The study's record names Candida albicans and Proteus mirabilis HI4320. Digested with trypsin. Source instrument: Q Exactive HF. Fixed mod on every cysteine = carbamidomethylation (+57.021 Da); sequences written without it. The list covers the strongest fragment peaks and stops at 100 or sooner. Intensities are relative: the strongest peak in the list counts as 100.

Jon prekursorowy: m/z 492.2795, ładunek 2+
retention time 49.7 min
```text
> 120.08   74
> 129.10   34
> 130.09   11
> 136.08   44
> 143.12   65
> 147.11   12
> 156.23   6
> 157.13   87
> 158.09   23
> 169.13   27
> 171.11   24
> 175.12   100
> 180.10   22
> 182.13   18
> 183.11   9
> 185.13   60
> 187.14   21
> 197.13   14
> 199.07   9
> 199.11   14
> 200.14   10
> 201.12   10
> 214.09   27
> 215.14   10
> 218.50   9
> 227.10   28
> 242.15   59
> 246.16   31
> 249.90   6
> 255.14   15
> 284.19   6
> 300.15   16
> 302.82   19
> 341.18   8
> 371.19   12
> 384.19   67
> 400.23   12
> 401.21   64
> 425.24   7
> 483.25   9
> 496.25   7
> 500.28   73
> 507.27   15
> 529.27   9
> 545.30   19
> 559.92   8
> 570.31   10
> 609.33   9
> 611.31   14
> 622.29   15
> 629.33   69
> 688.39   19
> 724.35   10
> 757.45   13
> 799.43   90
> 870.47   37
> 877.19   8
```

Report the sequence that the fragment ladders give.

A neutral mass of 982.544 Da follows from the precursor at m/z 492.2795 with charge 2+.

y series from the C-terminal end, starting value H2O + H+ (19.018):
y1 175.12: +156.10 = R
y3 401.21: +226.09 = possibly E + P (order not shown)
y4 500.28: +99.07 = V
y5 629.33: +129.05 = E
y7 799.43: +170.10 = possibly A + V, or G + L/I (order not shown)
y8 870.47: +71.04 = A
From the end of the y ladder to the whole peptide (MH+): 113.08 = L/I

b series, read from the N-terminus, starting from a proton (1.007):
b2 185.13: +184.12 = possibly A + L/I (order not shown)
b3 242.15: +57.02 = G

Across the two ladders, b 242.15 to the complement of y 629.33: 113.08 = L/I

Reading, N- to C-terminus: LAGLEV[226.09 Da]R (unresolved stretches are given as masses). L is written for L/I.

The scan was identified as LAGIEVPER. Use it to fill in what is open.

- PE: calculated 226.095, observed 226.09
Calculated mass 982.545 Da; observed 982.544 Da.

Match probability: 0.99
Ion assignments: y(1) (175.12); y(3) (401.21); y(4) (500.28); y(5) (629.33); y(7) (799.43); y(8) (870.47); b(2) (185.13); b(3) (242.15); y(1)-NH3 (158.09); y(3)-NH3 (384.19); y(4)-NH3 (483.25); y(5)-H2O (611.31); a(2) (157.13); internal GI-CO (143.12); internal VP-CO (169.13); internal GI (171.11); internal VP (197.13); internal PE-CO (199.11); internal PE (227.10); internal GIE (300.15); internal AGIE (371.19)